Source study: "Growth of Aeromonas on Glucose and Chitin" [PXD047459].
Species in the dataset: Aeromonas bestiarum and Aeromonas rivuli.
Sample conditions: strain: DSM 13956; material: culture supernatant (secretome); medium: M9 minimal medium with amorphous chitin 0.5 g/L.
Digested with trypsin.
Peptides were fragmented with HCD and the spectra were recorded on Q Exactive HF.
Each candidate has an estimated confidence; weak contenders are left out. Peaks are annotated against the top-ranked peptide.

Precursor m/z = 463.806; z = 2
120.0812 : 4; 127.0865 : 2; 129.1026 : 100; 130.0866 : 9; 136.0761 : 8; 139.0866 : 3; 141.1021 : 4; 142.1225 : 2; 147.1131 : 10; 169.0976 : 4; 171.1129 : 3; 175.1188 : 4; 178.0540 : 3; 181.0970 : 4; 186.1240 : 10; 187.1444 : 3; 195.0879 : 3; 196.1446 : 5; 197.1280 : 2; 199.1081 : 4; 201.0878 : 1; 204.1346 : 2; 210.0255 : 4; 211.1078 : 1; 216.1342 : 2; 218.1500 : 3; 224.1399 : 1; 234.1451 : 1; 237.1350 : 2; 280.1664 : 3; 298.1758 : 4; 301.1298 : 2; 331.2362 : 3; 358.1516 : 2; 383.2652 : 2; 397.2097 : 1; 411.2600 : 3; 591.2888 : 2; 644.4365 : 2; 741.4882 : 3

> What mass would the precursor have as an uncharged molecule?
Using (m/z − 1.00728) × 2, the mass is 925.597 Da.

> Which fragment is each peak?
147.11 -> y1 +K; 218.15 -> y2 +A; 331.24 -> y3 +L; 644.44 -> y6 +TVI; 741.49 -> y7 +P; 186.12 -> b2 +GK; 129.10 -> y1-H2O; 130.09 -> y1-NH3; 169.10 -> b2-NH3

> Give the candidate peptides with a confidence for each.
GKPTVILAK 99%

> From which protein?
Pyruvate dehydrogenase E1 component (aceE, A0AAJ5Z5N5, Aeromonas caviae), residues 381 to 389 (shared; other genes: 4).

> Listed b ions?
b2.